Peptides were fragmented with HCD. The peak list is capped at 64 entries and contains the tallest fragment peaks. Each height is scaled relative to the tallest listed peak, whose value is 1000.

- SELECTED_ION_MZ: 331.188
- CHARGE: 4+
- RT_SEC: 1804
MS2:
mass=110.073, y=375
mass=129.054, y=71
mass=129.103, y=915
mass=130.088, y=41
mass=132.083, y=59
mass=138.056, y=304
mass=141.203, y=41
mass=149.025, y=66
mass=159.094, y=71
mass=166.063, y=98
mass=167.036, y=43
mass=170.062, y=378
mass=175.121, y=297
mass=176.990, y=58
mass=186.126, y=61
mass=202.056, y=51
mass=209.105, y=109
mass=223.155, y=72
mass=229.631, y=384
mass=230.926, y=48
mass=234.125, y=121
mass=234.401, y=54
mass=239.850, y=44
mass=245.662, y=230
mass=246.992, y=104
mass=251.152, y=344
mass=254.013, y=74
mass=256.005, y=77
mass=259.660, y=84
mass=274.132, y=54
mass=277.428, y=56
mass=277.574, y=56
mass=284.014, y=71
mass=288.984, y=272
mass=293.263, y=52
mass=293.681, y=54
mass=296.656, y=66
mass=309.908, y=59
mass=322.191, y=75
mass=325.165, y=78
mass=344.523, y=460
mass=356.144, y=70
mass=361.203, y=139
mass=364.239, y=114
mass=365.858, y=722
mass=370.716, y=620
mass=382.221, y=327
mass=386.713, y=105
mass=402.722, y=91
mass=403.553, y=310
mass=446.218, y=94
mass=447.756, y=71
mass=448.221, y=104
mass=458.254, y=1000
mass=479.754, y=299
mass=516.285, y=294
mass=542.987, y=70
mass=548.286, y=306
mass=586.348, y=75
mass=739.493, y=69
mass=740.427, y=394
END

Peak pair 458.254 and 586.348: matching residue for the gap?
The separation is 128.094, consistent with lysine (K) at residue mass 128.095.

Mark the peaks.
y1 +R	175.121
y2 +W	361.203
y3 +P	458.254
y3^2	229.631
y4 +K	586.348
y4^2	293.681
y5^2 +G	322.191
y6 +P	740.427
y6^2	370.716
y8^2 +AM(+15.99)	479.754
y9^2 +H	548.286
y9^3	365.858
y10^3 +I	403.553
b3 +LIH	364.239
y8-CH4SO^2	447.756
y9-CH4SO^2	516.285
GK internal	186.126
HA internal	209.105
IH-CO internal	223.155
IH internal	251.152
HAM(+15.99) internal	356.144
imm. H	110.073
imm. W	159.094

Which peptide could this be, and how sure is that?
LIHAM(+15.99)PGKPWR (0.99)

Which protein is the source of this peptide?
Serine/threonine-protein phosphatase CPPED1 (CPPED1, Q9BRF8), residues 91 to 101.

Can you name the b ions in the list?
b3.

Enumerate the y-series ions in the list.
y1, y2, y3, y4, y5, y6, y8, y9 and y10.

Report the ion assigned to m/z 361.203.
m/z 361.203 is assigned as y2, that is, the last 2 residues (WR), charge 1+.